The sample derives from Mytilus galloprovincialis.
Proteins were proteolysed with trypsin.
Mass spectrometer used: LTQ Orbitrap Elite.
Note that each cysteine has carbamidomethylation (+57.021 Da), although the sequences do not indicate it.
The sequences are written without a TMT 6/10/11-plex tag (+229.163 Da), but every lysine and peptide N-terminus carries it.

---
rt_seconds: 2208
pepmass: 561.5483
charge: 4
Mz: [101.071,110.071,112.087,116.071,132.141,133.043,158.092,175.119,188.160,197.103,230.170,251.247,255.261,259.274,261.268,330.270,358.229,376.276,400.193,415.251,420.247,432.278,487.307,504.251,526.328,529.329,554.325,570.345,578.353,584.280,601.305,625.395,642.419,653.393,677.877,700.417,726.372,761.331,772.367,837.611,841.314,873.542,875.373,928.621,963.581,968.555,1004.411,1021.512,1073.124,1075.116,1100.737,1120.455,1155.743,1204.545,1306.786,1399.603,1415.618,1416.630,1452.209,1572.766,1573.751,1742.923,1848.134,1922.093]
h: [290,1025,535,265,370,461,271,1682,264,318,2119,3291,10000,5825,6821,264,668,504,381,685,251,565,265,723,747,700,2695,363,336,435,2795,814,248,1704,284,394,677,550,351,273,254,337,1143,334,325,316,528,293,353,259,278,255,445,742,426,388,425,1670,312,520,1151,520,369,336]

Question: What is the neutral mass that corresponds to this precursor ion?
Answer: The neutral mass is 2242.164 Da, from (m/z − 1.00728) × 4.

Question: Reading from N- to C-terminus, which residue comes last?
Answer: R (arginine).

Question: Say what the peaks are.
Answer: imm. Q at 101.07; imm. R-NH3 at 112.09; imm. C(cam) at 133.04; y1-NH3 at 158.09; y1 at 175.12; whole tag at 230.17; b2 at 358.23; y3-NH3 at 400.19; b3 at 415.25; y4 at 504.25; b4-NH3 at 554.33; internal PDK at 570.35; y5-NH3 at 584.28; y5 at 601.31; b5-NH3 at 653.39; y6 at 761.33; y7 at 875.37; y8 at 1004.41; y11 at 1573.75

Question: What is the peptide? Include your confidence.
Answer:
  GAGRVPDKENCPSNQR (0.99)

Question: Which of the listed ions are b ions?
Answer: b2 and b3.